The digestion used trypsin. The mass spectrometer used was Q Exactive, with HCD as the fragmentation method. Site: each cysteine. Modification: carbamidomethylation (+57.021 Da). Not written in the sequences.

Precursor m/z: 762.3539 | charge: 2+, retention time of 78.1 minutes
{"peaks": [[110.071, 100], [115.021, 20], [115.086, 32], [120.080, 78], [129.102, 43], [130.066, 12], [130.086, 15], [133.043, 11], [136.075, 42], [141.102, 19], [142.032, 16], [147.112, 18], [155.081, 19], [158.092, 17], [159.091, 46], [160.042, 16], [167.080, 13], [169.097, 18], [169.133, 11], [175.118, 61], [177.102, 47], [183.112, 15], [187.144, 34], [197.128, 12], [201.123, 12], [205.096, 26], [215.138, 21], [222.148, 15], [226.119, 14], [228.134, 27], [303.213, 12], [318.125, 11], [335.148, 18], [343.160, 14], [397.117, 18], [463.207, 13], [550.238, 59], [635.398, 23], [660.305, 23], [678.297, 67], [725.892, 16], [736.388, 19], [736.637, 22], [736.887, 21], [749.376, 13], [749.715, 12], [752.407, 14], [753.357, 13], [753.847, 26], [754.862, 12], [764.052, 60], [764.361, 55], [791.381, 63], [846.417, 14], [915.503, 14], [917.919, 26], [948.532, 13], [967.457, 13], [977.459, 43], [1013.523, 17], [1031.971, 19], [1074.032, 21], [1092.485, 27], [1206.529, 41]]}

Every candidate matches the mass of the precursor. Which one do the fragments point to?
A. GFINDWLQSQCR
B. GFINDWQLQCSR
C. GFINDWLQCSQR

A, peptide GFINDWLQSQCR. b and y ions that find a matching peak: 12 for A, 8 for B and 10 for C.

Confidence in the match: near certain, 99%
Ions assigned:
175.118,y(1)
335.148,y(2)
463.207,y(3)
550.238,y(4)
678.297,y(5)
791.381,y(6)
977.459,y(7)
1092.485,y(8)
1206.529,y(9)
660.305,y(10)(2+)
205.096,b(2)
846.417,b(7)
158.092,y(1)-17
318.125,y(2)-17
177.102,a(2)
753.847,precursor-17(2+)
228.134,int(IN)
343.160,int(IND)
120.080,imm F
133.043,imm C(cam)
159.091,imm W